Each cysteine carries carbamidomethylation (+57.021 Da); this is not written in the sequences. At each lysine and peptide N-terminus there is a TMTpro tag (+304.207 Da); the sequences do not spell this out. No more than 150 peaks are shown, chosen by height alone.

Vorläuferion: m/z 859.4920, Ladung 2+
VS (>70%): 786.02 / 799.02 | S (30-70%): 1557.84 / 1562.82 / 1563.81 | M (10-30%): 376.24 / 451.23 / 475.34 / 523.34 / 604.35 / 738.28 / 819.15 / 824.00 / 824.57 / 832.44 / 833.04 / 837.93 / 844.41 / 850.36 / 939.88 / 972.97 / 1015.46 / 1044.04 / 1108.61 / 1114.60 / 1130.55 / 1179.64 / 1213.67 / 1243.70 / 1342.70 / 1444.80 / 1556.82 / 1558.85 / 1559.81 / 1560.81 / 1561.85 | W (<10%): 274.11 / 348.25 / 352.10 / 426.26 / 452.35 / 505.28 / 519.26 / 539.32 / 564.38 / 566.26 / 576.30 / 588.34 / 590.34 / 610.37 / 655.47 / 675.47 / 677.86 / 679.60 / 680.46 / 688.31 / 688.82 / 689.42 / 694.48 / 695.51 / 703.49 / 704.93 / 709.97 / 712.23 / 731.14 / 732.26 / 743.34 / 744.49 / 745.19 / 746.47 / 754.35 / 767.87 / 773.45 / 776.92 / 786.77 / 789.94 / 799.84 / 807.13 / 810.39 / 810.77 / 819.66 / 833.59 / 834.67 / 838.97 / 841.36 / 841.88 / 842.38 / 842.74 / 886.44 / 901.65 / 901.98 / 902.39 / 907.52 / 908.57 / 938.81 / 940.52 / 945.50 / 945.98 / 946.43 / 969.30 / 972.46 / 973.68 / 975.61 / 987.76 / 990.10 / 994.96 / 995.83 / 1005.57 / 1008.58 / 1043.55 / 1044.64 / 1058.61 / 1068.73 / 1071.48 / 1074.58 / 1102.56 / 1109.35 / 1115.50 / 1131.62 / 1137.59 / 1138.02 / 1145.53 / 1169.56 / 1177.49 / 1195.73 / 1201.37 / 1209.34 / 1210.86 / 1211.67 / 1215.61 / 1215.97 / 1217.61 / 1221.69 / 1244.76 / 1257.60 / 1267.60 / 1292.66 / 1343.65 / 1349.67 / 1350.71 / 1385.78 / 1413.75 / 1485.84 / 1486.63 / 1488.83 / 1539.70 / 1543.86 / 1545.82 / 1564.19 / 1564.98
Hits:
#1 AEVVELYALGPPR | 90%
PTMs: only the fixed ones
Theoretical neutral mass: 1716.9735 Da
Mass error: -2.4 ppm
Share of listed intensity explained: 19%
Backbone bonds with an ion: 11 of 12
Taxon: Streptomyces formicae
Measured neutral mass: 1716.969 Da
Order not shown by the fragments: none
Matched peaks:
348.25,a1
376.24,b1
426.26,y4
505.28,b2
539.32,y5
576.30,a3
604.35,b3
610.37,y6
675.47,a4
703.49,b4
773.45,y7
832.44,b5
850.36,precursor-H2O^2
886.44,y8
945.50,b6
1015.46,y9
1108.61,b7
1114.60,y10
1115.50,y10 isotope
1179.64,b8
1195.73,y11-H2O
1213.67,y11
1292.66,b9
1342.70,y12
1343.65,y12 isotope
1349.67,b10
1350.71,b10 isotope
1543.86,b12

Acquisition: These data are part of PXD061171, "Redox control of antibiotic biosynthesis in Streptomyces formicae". The sample derives from Streptomyces formicae. Conditions of this sample: material: whole-cell biomass; medium: SFM agar; time: 5 days growth. Cleavage enzyme: trypsin. Fragmentation was carried out by CID, with Orbitrap Eclipse as the instrument. Fragments were measured at unit resolution, so match them within 0.5 m/z.